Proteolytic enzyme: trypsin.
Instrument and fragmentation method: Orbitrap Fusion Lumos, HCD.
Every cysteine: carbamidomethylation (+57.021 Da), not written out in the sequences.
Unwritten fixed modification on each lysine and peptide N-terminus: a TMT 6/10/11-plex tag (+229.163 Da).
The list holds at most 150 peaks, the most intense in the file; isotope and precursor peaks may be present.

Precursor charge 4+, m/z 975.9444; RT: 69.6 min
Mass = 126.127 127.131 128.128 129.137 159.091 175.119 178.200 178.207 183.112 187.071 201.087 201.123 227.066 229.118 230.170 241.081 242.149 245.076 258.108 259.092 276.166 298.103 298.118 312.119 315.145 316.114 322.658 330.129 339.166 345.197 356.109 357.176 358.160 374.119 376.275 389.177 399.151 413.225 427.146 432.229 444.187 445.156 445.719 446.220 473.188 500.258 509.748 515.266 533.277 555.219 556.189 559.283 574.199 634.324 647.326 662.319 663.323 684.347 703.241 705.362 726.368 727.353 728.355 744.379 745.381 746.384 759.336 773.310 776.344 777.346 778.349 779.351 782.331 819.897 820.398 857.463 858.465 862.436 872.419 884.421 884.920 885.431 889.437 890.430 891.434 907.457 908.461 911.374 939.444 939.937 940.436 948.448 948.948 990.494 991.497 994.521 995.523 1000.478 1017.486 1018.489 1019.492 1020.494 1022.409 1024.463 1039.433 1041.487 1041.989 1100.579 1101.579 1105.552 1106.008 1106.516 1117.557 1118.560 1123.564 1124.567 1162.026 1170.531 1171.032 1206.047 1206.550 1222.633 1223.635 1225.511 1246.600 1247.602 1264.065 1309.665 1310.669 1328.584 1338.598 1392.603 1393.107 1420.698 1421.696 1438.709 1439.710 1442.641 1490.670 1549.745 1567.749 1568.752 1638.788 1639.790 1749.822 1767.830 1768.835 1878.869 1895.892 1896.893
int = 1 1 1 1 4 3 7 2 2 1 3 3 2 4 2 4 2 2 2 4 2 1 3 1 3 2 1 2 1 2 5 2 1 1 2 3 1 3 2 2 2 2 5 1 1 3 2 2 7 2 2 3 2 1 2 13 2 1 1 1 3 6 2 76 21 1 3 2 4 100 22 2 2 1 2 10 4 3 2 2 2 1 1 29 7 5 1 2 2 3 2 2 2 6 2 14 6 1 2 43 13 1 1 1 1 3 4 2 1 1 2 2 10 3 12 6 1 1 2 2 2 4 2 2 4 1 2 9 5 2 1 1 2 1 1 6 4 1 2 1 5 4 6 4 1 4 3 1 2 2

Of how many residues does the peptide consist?
The peptide has 31 residues.

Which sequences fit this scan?
- DSTEDLQVEEDAEEWQEAEESVEHIPFSHTR - 99%

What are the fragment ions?
777.346: b5 | 744.379: y6 | 1018.489: b7 | 890.430: b6 | 778.349: b5 isotope | 745.381: y6 isotope | 994.521: y8 | 662.319: b4 | 1019.492: b7 isotope | 1123.564: y9 | 857.463: y7 | 1117.557: b8 | 1309.665: y11 | 891.434: b6 isotope | 533.277: b3 | 727.353: y6-NH3 | 990.494: a7 | 1438.709: y12 | 1124.567: y9 isotope | 1638.788: y14 | 995.523: y8 isotope | 356.109: int EED-H2O | 1567.749: y13 | 1310.669: y11 isotope | 241.081: int EE-H2O | 1639.790: y14 isotope | 229.118: int DL | 159.091: imm. W | 259.092: int EE | 858.465: y7 isotope | 1222.633: y10 | 1767.830: y15 | 1041.989: y17 2+ isotope | 1568.752: y13 isotope | 1246.600: b9 | 1439.710: y12 isotope | 1768.835: y15 isotope | 939.937: y16-NH3 2+ | 500.258: y4 | 201.123: int DL-CO | 201.087: int AE | 1041.487: y17 2+ | 1118.560: b8 isotope | 315.145: int WQ | 726.368: y6-H2O | 175.119: y1 | 759.336: b5-H2O | 413.225: y3 | 862.436: a6 | 445.156: int EEDA | 345.197: b1 | 432.229: b2 | 884.421: y15 2+ | 444.187: int EWQ | 276.166: y2 | 663.323: b4 isotope | 647.326: y5 | 245.076: int ED | 1106.008: y18 2+ | 230.170: cleaved tag | 515.266: b3-H2O | 316.114: int EDA | 242.149: int LQ | 1206.550: y20 2+ isotope | 330.129: int AEE | 991.497: a7 isotope | 1896.893: y16 isotope | 779.351: b5 2nd isotope | 940.436: y16-NH3 2+ isotope | 948.448: y16 2+ | 1490.670: b11 | 1223.635: y10 isotope | 1106.516: y18 2+ isotope | 357.176: int DLQ | 258.108: int QE | 820.398: y14 2+ isotope | 1206.047: y20 2+ | 872.419: b6-H2O | 948.948: y16 2+ isotope | 1393.107: y23 2+ isotope | 939.444: y16-H2O 2+ | 1895.892: y16 | 1171.032: y19 2+ isotope | 728.355: y6-NH3 isotope | 227.066: int ED-H2O | 884.920: y15 2+ isotope | 746.384: y6 2nd isotope | 634.324: a4 | 374.119: int EED | 1000.478: b7-H2O | 128.128: tag reporter | 1749.822: y15-H2O | 312.119: int AEE-H2O | 1020.494: b7 2nd isotope | 298.103: int EDA-H2O | 126.127: tag reporter | 187.071: int DA | 473.188: int VEED | 1392.603: y23 2+ | 819.897: y14 2+ | 358.160: int EDL | 1878.869: y16-NH3 | 1170.531: y19 2+ | 127.131: tag reporter | 1549.745: y13-H2O | 1420.698: y12-H2O | 1162.026: y19-NH3 2+ | 1105.552: y9-H2O | 1247.602: b9 isotope | 129.137: tag reporter | 1421.696: y12-H2O isotope